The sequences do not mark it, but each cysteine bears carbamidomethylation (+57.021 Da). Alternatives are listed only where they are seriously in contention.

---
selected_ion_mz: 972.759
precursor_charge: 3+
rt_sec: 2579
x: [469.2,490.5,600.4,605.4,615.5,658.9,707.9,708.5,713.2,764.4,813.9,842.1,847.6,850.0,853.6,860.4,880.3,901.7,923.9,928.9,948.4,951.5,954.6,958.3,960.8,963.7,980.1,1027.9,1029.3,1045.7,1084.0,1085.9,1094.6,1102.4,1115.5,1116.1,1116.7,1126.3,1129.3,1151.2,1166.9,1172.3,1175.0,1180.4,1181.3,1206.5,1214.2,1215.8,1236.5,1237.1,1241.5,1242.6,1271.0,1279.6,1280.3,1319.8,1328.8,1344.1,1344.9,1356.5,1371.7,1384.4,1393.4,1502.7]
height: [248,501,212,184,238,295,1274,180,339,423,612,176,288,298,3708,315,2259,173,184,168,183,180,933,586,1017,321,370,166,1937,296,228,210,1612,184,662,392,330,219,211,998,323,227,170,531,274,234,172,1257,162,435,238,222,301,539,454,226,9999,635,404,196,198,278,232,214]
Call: MEPEELMLSTEVIGQRDS[Phospho]WDLSDR
Match confidence: strong, 85%
Other candidates: MEPEELMLSTEVIGQRDSWDLS[Phospho]DR [very weak, 5%]
Formula: C119H191N32O47PS2; Calculated mass: 2915.2718 Da; Share of listed intensity explained: 67%; Backbone bonds with an ion: 10 of 23; Residues the ladder does not order: M1-E2, P3-E4, L8-E11, G14-D17, S18-D20, L21-R24
Fragment ions, taking the likeliest candidate: 490.5 is y(4), 958.3 is y(7), 707.9 is y(11)++, 764.4 is y(12)++, 813.9 is y(13)++, 1029.3 is y(17)++, 1094.6 is y(18)++, 1151.2 is y(19)++, 1215.8 is y(20)++, 1328.8 is y(22)++, 1502.7 is b(13), 658.9 is y(11)-H3PO4++, 1045.7 is y(18)-H3PO4++, 1279.6 is y(22)-H3PO4++, 1344.1 is y(23)-H3PO4++, 469.2 is b(4)-H2O, 853.6 is y(22)-H3PO4+++ or y(21)+++, 880.3 is y(15)-H3PO4++ or y(22)-H2O+++

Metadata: Sample species: Arabidopsis thaliana. Digestion was done with trypsin. Recorded with CID fragmentation (instrument: LTQ Orbitrap). The fragment scans are low resolution (about ±0.5 m/z).